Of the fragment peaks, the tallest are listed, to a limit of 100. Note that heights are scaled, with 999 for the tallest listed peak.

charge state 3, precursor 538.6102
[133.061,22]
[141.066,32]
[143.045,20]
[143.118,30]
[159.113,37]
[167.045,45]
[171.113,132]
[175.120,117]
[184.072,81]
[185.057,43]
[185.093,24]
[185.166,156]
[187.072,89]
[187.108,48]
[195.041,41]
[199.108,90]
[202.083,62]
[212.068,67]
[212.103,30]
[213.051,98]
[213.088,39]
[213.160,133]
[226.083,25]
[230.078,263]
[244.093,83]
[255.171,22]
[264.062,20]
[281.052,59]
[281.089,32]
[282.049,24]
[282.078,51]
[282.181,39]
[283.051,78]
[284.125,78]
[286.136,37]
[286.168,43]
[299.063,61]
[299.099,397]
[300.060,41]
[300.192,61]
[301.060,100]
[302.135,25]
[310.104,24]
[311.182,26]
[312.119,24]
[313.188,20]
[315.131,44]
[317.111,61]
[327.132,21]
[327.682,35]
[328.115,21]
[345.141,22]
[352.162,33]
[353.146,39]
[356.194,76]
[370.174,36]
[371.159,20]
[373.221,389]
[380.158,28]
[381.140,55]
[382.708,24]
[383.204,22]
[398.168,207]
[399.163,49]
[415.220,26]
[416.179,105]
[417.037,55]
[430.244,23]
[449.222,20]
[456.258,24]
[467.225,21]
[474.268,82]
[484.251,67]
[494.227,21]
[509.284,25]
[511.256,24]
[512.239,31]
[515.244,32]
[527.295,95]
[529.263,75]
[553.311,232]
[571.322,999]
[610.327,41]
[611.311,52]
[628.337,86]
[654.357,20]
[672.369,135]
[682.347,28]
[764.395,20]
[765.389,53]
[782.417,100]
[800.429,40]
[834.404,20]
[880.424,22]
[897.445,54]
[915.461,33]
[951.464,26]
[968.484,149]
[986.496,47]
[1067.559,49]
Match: NDSVIVADQTPTPTR [very high, 99%]
Error: +1.9 ppm
Intensity explained: 75%
Backbone bonds with an ion: 12 of 14
From protein: Cyclic AMP-dependent transcription factor ATF-2 (ATF2, P15336)
Position in protein: 60-74
Organism: Homo sapiens
Identified fragments: 571.322 y5 | 299.099 b3-H2O | 373.221 y3 | 230.078 b2 | 553.311 y5-H2O | 398.168 b4-H2O | 185.166 int VI-CO | 968.484 y9-H2O | 672.369 y6 | 213.160 int VI | 171.113 int VA | 175.120 y1 | 416.179 b4 | 782.417 y7-H2O | 213.051 b2-NH3 | 199.108 int TP | 187.072 int AD | 628.337 b6 | 244.093 int DQ | 474.268 y4 | 284.125 int DSV-H2O | 356.194 y3-NH3 | 529.263 b5 | 212.068 b2-H2O | 202.083 a2 | 300.192 int SVI | 317.111 b3 | 897.445 y8-H2O | 611.311 b6-NH3 | 1067.559 y10-H2O | 187.108 int SV | 986.496 y9 | 315.131 int ADQ | 286.168 y5²⁺ | 610.327 b6-H2O | 800.429 y7 | 282.181 int SVI-H2O | 159.113 int SV-CO | 327.682 y6-H2O²⁺ | 915.461 y8 | 512.239 b5-NH3 | 143.118 int VA-CO | 682.347 b7-NH3 | 415.220 int DSVI | 302.135 int DSV | 511.256 b5-H2O | 456.258 y4-H2O | 345.141 int DQT | 327.132 int DQT-H2O | 654.357 y6-H2O | 449.222 y8-H2O²⁺

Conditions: Derived from Homo sapiens. Digestion enzyme: trypsin. MS/MS fragmentation: HCD.